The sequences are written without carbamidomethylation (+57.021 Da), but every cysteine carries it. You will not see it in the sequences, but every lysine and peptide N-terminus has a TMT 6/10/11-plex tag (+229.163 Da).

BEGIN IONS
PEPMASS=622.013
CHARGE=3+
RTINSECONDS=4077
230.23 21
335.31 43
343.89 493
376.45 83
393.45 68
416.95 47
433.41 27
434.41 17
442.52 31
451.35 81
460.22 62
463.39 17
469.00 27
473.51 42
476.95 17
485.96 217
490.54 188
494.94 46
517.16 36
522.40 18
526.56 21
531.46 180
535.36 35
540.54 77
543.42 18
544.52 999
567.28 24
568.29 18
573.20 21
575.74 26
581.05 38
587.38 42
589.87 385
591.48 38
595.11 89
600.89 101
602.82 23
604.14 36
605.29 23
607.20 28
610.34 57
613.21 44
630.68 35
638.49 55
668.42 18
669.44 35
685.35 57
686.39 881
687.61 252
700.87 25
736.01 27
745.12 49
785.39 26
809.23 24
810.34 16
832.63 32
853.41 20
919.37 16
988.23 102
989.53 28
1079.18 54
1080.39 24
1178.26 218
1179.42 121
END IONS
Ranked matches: {"STVIDSSCVPVNK": "99%"}
PTMs: only the fixed ones | Elemental formula: C74[13C]8H140N18[15N]2O26S | Theoretical neutral mass: 1863.0177 Da | Matched intensity: 47% | Backbone bonds with an ion: 6 of 12 | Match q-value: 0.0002 | Protein's organism: Homo sapiens | Neutral mass: 1863.017 Da | Order not fixed by the main ion series: S1-S7
Identified fragments: y4++ (343.89), y1 (376.45), b7-H2O++ (451.35), b7++ (460.22), y2 (490.54), b8-H2O++ (531.46), b9++ (589.87), b10++ (638.49), y4-NH3 (669.44), y4 (686.39), y5 (785.39), b7 (919.37), b9 (1178.26), b9 M+1 (1179.42)

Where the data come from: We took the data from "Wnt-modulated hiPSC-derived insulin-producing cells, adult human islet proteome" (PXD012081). The sample is from Homo sapiens. The sample: run type: fraction series; material: hiPSC-derived pancreatic endocrine cells and adult pancreatic islets (mixed in TMT pool); extract: basic pH reversed-phase peptide fraction. Peptides were produced with trypsin as the protease. Spectra were recorded on Orbitrap Fusion using CID fragmentation. MS2 resolution: low (0.5 m/z tolerance).